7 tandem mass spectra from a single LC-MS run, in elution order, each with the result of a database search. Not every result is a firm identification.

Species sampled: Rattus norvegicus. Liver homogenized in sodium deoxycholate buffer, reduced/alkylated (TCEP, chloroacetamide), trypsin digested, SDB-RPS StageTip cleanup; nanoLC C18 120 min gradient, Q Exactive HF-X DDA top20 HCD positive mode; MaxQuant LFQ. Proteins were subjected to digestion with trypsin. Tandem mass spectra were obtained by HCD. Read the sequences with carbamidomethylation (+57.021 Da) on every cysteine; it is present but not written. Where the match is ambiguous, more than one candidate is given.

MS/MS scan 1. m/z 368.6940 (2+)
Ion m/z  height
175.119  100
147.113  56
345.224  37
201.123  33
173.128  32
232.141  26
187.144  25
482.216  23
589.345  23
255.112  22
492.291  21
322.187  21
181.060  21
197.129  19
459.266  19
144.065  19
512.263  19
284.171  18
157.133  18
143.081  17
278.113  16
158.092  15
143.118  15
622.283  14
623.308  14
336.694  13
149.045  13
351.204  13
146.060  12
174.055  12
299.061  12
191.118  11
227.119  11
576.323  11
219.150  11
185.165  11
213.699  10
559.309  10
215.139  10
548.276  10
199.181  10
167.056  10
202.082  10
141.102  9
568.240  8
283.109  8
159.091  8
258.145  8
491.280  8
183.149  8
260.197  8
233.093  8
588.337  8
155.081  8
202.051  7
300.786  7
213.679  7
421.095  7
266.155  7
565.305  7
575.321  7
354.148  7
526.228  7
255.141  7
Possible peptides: not identified

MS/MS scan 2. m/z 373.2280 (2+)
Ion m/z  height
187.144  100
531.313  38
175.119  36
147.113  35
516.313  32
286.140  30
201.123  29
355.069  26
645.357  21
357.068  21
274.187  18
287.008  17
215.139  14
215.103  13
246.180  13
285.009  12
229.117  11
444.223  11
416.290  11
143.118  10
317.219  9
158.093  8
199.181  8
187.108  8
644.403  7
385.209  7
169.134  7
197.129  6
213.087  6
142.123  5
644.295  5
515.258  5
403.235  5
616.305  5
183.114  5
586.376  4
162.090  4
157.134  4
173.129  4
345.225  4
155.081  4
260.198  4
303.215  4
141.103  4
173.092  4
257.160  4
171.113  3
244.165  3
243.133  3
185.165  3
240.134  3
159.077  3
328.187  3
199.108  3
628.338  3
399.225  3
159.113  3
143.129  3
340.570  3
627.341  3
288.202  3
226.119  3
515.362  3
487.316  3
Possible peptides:
  TLDVAVK [0.85]
  TIDAVVK [0.05]
Different peptides fit this precursor.
Backbone bonds with an ion: 6 of 6
Annotation (first sequence): 147.113 [y1]; 187.144 [a2]; 197.129 [b2-H2O]; 215.139 [b2]; 246.180 [y2]; 286.140 [internal DVA]; 317.219 [y3]; 328.187 [internal LDV]; 385.209 [internal DVAV]; 399.225 [internal LDVA]; 416.290 [y4]; 531.313 [y5]; 644.403 [y6]

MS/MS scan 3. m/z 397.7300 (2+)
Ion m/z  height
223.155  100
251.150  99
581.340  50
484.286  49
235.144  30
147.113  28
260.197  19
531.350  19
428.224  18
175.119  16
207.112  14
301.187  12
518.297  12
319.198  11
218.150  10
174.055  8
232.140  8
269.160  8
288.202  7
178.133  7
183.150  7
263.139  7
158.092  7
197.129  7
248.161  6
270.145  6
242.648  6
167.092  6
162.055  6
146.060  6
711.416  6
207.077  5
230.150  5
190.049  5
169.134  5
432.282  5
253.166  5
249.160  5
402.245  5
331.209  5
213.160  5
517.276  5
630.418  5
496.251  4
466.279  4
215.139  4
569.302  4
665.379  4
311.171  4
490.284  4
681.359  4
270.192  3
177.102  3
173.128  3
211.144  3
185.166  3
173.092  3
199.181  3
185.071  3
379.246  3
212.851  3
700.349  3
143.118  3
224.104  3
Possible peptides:
  IHQPTAK [0.25]
  LKGTYGR [0.15]
Different peptides fit this precursor.
Annotation (first sequence): 147.113 [y1]; 218.150 [y2]; 223.155 [a2]; 251.150 [b2]; 270.145 [internal PTA]; 301.187 [y3-H2O]; 319.198 [y3]

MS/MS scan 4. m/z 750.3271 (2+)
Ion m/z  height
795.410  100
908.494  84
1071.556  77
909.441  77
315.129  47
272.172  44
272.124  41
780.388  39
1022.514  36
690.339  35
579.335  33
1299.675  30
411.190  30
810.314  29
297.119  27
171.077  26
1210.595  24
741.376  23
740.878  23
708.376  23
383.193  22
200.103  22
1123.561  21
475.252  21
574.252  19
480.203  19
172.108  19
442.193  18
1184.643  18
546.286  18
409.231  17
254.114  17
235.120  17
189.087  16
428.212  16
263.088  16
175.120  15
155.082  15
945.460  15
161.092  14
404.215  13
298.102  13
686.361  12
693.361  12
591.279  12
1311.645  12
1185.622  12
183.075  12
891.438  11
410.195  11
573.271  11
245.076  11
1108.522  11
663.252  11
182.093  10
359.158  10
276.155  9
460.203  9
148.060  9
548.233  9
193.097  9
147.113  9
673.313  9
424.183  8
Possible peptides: unknown
Seems to contain ions of: QADLYISEGLHPR (2+, m/z 749.89): 175.120 [y1]; 200.103 [b2]; 272.172 [y2]; 315.129 [b3]; 409.231 [y3]; 428.212 [b4]; 579.335 [y5]; 591.279 [b5]; 708.376 [y6]; 795.410 [y7]; 908.494 [y8]; 1071.556 [y9]; 1184.643 [y10]; 1299.675 [y11]

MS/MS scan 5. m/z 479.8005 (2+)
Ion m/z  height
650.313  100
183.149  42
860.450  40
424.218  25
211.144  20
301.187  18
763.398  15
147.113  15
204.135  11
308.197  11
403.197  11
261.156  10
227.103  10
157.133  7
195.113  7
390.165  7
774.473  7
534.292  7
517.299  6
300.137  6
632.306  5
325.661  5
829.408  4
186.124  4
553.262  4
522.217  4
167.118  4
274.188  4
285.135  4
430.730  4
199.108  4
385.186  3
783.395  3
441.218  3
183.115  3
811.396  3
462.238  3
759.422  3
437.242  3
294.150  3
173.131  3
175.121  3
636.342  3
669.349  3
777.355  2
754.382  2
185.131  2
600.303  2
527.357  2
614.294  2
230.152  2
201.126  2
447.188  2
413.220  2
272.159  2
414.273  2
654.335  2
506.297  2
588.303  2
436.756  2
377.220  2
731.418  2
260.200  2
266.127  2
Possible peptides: unidentified

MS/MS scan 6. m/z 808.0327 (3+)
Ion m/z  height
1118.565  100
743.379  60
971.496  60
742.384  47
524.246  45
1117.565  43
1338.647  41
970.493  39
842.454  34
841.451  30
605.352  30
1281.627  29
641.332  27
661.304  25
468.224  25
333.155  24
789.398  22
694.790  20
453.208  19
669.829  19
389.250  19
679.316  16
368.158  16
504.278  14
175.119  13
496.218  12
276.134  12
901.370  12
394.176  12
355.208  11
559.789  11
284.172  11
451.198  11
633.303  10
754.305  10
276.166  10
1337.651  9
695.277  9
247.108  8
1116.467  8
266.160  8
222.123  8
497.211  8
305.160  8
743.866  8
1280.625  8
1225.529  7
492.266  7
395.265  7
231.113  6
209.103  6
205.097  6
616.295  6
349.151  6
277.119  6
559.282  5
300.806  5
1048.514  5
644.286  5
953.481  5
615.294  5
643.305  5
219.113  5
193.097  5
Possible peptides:
  IKSGEEDFESLASQFSDCSSAK [0.40]
Annotation: 451.198 [y8²⁺]; 754.305 [y7]; 901.370 [y8]; 1116.467 [y10]

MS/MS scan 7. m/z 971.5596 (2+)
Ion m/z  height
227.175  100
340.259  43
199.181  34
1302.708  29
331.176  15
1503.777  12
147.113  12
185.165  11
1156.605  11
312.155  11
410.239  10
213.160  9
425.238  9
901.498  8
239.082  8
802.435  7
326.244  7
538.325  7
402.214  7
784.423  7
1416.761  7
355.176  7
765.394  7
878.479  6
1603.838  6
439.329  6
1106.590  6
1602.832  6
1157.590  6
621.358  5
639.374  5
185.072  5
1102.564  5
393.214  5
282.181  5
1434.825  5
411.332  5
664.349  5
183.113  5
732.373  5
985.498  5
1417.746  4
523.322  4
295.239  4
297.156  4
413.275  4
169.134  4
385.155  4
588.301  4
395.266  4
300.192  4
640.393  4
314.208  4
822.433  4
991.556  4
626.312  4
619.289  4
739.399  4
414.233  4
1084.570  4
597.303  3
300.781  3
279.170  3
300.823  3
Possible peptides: not identified